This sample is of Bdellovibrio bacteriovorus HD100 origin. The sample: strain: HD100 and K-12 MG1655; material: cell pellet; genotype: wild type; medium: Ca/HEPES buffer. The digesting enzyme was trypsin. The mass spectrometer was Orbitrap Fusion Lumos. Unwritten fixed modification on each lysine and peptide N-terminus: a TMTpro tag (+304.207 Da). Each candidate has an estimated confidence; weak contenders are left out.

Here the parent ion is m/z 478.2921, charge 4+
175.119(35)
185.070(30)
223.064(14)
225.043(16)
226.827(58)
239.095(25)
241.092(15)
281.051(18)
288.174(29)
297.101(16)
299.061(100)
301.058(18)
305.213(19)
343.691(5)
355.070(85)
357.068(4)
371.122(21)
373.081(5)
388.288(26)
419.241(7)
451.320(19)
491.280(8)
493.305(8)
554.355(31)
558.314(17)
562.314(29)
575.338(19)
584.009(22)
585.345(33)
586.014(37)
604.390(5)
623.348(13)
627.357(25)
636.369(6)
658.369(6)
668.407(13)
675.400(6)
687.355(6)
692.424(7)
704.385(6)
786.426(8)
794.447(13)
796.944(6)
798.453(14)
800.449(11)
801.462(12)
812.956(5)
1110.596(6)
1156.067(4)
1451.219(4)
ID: EGAIKVEPFRR
Match confidence: 0.99
Other candidates: none in contention
Modified residues: only the fixed ones | Molecular formula: C74[13C]14H146N20[15N]4O22 | Theoretical neutral mass: 1909.1395 Da | Matched intensity: 24% | Bond coverage: 7 of 10 | Source protein: (DCTP deaminase), deoxycytidine triphosphate deaminase (dcd, Q6MKH9) | Precursor neutral mass: 1909.139 Da | Residues whose order the peaks leave open: E1-G2, P8-R10
Assigned peaks:
175.119: y1
554.355: b5²⁺
288.174: y4²⁺
562.314: b3
575.338: y4
305.213: intact tag
558.314: y4-NH3
668.407: b7²⁺
786.426: y6-NH3
491.280: b2
675.400: b4
704.385: y5
687.355: y5-NH3
343.691: y5-H2O²⁺